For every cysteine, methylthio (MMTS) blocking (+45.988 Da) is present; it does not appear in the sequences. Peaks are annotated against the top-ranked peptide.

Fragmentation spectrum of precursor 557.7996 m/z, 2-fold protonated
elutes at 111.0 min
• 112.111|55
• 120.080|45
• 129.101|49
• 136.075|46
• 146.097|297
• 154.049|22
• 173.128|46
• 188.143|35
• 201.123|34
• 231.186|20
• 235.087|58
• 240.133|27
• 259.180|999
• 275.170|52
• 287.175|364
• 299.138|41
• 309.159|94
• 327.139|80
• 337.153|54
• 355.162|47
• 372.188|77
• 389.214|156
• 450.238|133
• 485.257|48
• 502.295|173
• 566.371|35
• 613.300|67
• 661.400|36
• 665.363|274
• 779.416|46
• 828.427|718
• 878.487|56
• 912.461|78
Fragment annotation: 112.11 a1 | 120.08 imm. F | 129.10 y1-H2O | 136.08 imm. Y | 259.18 a2 | 275.17 y2 | 287.18 b2 | 372.19 y3-NH3 | 389.21 y3 | 450.24 b3 | 502.30 y4 | 613.30 b4 | 665.36 y5 | 828.43 y6
Peptide call: [Delta:H(2)C(2)]-LFYYLNQK (fairly high, 85%) / another sequence or form (very low, 15%)
Monoisotopic mass: 1113.5859 Da
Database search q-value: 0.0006
Measured neutral mass: 1113.585 Da
Residues whose order the peaks leave open: L1-F2, Q7-K8

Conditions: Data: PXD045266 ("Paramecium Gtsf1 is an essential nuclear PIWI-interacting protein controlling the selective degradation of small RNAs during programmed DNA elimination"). The material is from Paramecium triaurelia. Recorded for this sample: strain: 51; material: whole cells; time: about 1.5 h before onset of autogamy; extract: anti-FLAG immunoprecipitation. The proteins underwent trypsin digestion. MS/MS acquired on LTQ Orbitrap Elite.